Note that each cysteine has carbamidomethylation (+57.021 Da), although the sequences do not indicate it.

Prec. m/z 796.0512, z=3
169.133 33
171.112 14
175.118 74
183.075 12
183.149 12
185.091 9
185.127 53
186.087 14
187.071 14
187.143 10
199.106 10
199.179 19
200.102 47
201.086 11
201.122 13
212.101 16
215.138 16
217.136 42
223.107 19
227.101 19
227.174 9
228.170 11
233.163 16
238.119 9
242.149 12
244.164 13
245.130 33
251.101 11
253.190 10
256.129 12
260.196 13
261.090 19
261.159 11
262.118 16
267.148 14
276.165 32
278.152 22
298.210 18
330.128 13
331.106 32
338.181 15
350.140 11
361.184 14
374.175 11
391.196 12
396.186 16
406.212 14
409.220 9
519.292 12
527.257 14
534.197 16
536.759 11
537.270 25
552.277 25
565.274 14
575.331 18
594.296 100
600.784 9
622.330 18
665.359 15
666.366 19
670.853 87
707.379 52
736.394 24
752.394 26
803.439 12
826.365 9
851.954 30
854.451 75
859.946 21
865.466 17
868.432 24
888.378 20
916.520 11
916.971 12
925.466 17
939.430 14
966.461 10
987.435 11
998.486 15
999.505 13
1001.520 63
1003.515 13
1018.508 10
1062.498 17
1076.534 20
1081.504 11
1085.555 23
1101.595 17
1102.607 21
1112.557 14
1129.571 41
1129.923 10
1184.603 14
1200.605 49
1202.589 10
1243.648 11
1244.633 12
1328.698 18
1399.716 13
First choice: LMEEAAEGGVAQAQFFIGQAYR
Conf.: very high
Mods: none; Error: -4.4 ppm; Cleavages seen: 15 of 21; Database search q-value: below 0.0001; From protein: Uncharacterized protein (NITMOv2_0793, A0A0K2G8E1); Species: Nitrospira moscoviensis; Residues whose order the peaks leave open: L1-M2, E4-G9
Identified fragments: y5 = 594.296, y7 = 854.451, y1 = 175.118, y8 = 1001.520, y6 = 707.379, y10 = 1200.605, a2 = 217.136, y9 = 1129.571, b2 = 245.130, y4 = 537.270, b9 = 888.378, y11 = 1328.698, y20-H2O^2 = 1062.498, y2 = 338.181, y19-NH3^2 = 998.486, y9-NH3 = 1112.557, int EEA = 330.128, y12 = 1399.716, b10 = 987.435, b3 = 374.175, y3 = 409.220

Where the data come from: The sample is from Nitrospira moscoviensis. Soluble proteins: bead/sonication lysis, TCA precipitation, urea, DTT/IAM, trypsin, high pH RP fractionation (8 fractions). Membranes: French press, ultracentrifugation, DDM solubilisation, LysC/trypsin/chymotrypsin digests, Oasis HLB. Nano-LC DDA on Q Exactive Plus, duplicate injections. Conditions of this sample: run type: fraction series; strain: M-1; genome: NZ_CP011801.1; material: cells; medium: NOB mineral salts medium with nitrite; setting: membrane bioreactor, steady state; extract: soluble protein fraction, high pH reversed-phase fractionated; fraction: high pH fraction 6. The digest was prepared with trypsin.